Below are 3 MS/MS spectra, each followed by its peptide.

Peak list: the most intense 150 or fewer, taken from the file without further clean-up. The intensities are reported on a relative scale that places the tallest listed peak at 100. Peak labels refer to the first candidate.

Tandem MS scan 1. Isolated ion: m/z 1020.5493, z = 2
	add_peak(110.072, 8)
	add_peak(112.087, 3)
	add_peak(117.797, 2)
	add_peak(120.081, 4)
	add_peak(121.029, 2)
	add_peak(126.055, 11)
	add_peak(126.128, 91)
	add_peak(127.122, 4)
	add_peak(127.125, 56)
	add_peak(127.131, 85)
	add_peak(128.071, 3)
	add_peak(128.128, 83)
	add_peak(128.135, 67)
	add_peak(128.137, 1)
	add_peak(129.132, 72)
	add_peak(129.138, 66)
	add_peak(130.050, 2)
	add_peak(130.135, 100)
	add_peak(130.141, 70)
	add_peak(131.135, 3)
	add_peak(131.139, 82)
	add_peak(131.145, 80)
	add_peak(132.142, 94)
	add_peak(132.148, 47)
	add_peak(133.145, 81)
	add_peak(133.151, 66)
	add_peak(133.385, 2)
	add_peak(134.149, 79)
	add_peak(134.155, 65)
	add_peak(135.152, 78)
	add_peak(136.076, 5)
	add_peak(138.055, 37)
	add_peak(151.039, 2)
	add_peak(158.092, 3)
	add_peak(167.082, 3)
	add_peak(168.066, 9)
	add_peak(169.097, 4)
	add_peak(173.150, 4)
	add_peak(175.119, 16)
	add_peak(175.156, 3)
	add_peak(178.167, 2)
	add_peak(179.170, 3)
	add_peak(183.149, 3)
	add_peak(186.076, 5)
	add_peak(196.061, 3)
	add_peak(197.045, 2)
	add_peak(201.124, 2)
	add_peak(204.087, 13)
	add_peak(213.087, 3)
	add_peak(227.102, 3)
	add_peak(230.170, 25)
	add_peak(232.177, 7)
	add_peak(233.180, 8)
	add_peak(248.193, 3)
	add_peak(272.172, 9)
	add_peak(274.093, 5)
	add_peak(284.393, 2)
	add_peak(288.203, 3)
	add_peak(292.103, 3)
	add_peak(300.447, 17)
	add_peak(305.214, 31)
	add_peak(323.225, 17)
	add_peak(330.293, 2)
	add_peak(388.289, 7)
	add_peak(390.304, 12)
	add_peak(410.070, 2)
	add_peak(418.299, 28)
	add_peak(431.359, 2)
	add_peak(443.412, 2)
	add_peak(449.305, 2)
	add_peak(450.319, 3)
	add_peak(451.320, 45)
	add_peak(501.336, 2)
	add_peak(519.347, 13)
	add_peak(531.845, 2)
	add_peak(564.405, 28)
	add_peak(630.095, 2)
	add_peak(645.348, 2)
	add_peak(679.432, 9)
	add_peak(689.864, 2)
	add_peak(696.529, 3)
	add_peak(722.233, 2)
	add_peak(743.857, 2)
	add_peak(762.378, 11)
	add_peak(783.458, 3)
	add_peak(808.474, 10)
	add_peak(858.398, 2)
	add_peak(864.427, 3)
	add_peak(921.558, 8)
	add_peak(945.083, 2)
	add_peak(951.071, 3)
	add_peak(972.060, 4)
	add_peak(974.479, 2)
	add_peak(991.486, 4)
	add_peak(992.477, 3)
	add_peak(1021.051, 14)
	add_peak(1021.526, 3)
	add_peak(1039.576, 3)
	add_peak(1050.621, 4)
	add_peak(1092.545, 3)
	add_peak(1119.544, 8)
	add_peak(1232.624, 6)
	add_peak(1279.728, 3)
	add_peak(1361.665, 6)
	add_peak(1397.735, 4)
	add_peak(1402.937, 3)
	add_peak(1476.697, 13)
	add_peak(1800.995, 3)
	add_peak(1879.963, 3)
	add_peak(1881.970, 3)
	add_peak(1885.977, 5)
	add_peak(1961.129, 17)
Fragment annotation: 130.135 = tag reporter, 132.142 = tag reporter, 126.128 = tag reporter, 127.131 = tag reporter, 128.128 = tag reporter, 131.139 = tag reporter, 133.145 = tag reporter, 131.145 = tag reporter, 134.149 = tag reporter, 135.152 = tag reporter, 129.132 = tag reporter, 130.141 = tag reporter, 128.135 = tag reporter, 129.138 = tag reporter, 133.151 = tag reporter, 134.155 = tag reporter, 127.125 = tag reporter, 132.148 = tag reporter, 451.320 = y1, 305.214 = intact tag, 418.299 = b1, 564.405 = y2, 1476.697 = b9, 519.347 = b2, 390.304 = a1, 762.378 = b3, 808.474 = y4, 679.432 = y3, 1119.544 = b6, 921.558 = y5, 1361.665 = b8, 1232.624 = b7, 136.076 = imm(Y), 991.486 = b5, 127.122 = tag reporter, 131.135 = tag reporter, 501.336 = b2-H2O, 128.137 = tag reporter
Possible identities:
1. (tmtpro)-LTY(ph)TQQLEDLK(tmtpro) 99%

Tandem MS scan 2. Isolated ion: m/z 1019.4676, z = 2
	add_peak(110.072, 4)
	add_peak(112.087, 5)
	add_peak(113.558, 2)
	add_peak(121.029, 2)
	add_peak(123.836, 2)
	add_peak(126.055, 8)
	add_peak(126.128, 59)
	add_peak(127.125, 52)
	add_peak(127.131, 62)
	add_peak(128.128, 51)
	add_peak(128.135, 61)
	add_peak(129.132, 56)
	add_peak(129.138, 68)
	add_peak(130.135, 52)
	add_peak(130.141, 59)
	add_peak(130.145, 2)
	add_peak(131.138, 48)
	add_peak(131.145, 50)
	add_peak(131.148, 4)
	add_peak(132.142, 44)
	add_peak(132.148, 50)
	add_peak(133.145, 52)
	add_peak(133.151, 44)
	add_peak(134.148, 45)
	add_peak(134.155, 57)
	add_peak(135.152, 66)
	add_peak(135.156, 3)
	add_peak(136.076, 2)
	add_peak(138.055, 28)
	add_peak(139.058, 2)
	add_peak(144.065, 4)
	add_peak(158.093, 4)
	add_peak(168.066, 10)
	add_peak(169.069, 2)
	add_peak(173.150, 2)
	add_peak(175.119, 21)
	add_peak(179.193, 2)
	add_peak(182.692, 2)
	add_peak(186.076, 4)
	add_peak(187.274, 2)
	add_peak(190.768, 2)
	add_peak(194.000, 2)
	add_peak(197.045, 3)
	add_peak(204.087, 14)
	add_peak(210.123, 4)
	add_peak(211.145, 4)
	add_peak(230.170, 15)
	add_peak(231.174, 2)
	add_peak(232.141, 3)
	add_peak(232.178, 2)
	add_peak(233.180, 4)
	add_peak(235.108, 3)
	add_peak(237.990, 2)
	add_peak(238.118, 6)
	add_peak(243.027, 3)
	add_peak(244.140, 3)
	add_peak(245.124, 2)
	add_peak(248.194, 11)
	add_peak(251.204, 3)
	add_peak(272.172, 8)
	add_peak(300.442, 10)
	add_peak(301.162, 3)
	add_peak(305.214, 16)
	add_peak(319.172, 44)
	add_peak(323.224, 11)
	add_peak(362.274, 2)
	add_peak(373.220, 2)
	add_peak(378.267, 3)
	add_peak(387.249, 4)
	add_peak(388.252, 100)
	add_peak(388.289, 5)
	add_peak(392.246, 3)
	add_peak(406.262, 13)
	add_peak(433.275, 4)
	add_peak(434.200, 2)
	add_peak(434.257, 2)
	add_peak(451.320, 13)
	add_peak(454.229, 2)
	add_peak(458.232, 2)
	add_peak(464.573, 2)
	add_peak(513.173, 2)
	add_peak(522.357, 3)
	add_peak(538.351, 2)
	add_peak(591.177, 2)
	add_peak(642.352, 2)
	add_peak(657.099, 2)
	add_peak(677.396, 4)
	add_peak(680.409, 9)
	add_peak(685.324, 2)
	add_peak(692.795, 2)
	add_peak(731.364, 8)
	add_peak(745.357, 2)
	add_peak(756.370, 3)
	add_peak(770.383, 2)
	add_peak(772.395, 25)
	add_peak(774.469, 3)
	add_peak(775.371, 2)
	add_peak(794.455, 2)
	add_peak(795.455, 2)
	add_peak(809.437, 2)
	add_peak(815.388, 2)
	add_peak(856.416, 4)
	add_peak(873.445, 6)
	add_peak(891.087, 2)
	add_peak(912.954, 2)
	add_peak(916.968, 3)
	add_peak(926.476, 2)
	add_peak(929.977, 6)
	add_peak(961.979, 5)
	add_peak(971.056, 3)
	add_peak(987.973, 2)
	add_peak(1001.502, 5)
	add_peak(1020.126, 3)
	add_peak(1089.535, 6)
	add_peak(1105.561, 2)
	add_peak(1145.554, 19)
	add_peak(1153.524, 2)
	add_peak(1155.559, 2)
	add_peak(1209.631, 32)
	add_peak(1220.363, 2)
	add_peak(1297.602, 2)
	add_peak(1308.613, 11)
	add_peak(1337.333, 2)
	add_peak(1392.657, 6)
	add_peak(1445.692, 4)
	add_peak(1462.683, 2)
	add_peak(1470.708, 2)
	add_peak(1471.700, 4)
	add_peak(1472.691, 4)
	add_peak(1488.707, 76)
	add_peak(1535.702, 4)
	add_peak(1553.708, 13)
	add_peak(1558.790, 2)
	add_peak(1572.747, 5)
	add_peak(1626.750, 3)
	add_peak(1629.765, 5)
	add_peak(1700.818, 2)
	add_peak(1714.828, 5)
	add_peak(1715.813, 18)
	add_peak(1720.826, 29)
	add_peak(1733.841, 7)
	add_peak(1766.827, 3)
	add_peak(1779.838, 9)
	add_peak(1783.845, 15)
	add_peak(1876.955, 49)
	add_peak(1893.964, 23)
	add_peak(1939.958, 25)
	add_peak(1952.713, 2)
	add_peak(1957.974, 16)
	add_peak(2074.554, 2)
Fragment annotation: 1488.707 = y14-CH4SO, 129.138 = tag reporter, 135.152 = tag reporter, 127.131 = tag reporter, 128.135 = tag reporter, 126.128 = tag reporter, 130.141 = tag reporter, 134.155 = tag reporter, 129.132 = tag reporter, 130.135 = tag reporter, 133.145 = tag reporter, 127.125 = tag reporter, 128.128 = tag reporter, 132.148 = tag reporter, 131.145 = tag reporter, 131.138 = tag reporter, 134.148 = tag reporter, 319.172 = y3, 133.151 = tag reporter, 132.142 = tag reporter, 772.395 = y7, 175.119 = y1, 1145.554 = y11, 305.214 = intact tag, 1308.613 = y12, 873.445 = y8, 1001.502 = y9, 112.087 = imm(R-NH3), 158.093 = y1-NH3, 856.416 = y8-NH3, 131.148 = tag reporter, 135.156 = tag reporter, 244.140 = y2-H2O, 301.162 = y3-H2O, 130.145 = tag reporter, 434.200 = y4, 136.076 = imm(Y), 245.124 = y2-NH3, 458.232 = a1
Possible identities:
1. (tmtpro)-T(ph)PM(ox)YGSQTPLQDGSR 95%
2. (tmtpro)-TPM(ox)Y(ph)GSQTPLQDGSR 5%
The doubt is over which residue is modified.

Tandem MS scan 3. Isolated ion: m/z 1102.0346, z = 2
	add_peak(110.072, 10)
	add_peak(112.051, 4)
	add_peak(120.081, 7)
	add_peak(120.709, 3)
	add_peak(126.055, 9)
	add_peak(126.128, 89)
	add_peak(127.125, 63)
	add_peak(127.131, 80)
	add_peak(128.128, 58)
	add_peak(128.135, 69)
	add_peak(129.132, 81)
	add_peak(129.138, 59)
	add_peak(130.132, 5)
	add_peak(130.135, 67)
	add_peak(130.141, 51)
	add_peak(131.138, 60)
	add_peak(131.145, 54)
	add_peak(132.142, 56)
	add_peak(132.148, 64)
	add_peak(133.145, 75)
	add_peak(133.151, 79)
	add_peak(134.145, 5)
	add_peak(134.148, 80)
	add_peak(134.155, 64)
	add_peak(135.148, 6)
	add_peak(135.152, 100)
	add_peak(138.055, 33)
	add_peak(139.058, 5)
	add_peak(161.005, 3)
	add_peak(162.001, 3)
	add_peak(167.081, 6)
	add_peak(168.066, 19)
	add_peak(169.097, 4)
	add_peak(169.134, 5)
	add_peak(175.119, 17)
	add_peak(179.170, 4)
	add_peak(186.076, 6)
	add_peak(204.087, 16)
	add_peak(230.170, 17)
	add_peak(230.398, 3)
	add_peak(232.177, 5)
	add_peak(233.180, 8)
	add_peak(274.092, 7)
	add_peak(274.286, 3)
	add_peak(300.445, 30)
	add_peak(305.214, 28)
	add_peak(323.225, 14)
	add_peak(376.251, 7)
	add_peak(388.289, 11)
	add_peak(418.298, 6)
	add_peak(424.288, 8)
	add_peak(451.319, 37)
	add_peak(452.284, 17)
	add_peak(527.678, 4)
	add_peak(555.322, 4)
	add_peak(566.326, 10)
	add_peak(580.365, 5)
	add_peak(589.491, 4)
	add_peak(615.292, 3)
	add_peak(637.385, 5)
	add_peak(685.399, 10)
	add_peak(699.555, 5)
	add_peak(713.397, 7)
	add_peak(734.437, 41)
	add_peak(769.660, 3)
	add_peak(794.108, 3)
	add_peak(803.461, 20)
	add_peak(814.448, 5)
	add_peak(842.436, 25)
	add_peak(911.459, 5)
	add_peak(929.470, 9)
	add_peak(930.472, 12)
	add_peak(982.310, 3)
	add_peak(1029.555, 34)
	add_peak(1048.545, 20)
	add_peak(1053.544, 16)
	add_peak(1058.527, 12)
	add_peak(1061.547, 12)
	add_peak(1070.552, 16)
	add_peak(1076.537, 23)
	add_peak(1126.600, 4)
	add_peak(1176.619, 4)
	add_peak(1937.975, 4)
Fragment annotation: 135.152 = tag reporter, 126.128 = tag reporter, 129.132 = tag reporter, 127.131 = tag reporter, 134.148 = tag reporter, 133.151 = tag reporter, 133.145 = tag reporter, 128.135 = tag reporter, 130.135 = tag reporter, 134.155 = tag reporter, 132.148 = tag reporter, 127.125 = tag reporter, 131.138 = tag reporter, 129.138 = tag reporter, 128.128 = tag reporter, 132.142 = tag reporter, 131.145 = tag reporter, 130.141 = tag reporter, 734.437 = y4, 451.319 = y1, 1029.555 = y7-H3PO4, 305.214 = intact tag, 842.436 = b4, 1076.537 = b6, 803.461 = y5-H3PO4, 1048.545 = a6, 452.284 = b1, 1058.527 = b6-H2O, 685.399 = a3, 566.326 = b2, 929.470 = b5, 424.288 = a1, 713.397 = b3, 120.081 = imm(F), 135.148 = tag reporter, 911.459 = b5-H2O, 580.365 = y2, 134.145 = tag reporter, 637.385 = y3, 130.132 = tag reporter, 814.448 = a4, 1176.619 = y8-H3PO4
Possible identities:
1. (tmtpro)-FNFESFPES(ph)PGEK(tmtpro) 99%

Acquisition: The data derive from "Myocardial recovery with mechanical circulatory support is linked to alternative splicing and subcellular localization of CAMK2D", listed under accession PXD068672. Species sampled: Homo sapiens. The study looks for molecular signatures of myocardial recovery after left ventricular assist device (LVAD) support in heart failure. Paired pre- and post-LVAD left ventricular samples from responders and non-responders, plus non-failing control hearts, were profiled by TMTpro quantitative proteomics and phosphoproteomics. Digestion was done with trypsin. The instrument in this experiment was Q Exactive HF-X. Processing: isotope clusters collapsed and converted to charge 1; other peaks left as measured.